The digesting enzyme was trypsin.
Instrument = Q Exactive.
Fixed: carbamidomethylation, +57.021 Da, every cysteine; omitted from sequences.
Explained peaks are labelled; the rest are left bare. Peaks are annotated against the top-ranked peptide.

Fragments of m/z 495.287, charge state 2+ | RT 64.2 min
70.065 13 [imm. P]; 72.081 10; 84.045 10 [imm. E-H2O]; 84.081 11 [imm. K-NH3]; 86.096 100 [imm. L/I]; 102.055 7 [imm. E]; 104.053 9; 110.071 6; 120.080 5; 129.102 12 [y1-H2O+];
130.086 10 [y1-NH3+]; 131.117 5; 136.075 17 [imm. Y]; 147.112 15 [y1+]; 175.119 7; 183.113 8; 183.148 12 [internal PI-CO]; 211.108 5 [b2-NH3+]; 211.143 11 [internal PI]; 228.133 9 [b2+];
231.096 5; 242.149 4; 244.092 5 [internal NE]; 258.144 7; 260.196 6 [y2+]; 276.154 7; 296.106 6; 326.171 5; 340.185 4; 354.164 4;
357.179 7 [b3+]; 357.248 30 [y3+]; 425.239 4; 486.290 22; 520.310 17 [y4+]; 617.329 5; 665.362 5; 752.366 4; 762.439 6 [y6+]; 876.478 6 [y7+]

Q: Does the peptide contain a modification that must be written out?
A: No modification to report.

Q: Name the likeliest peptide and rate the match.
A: LNEIYPIK
Probability correct: 99%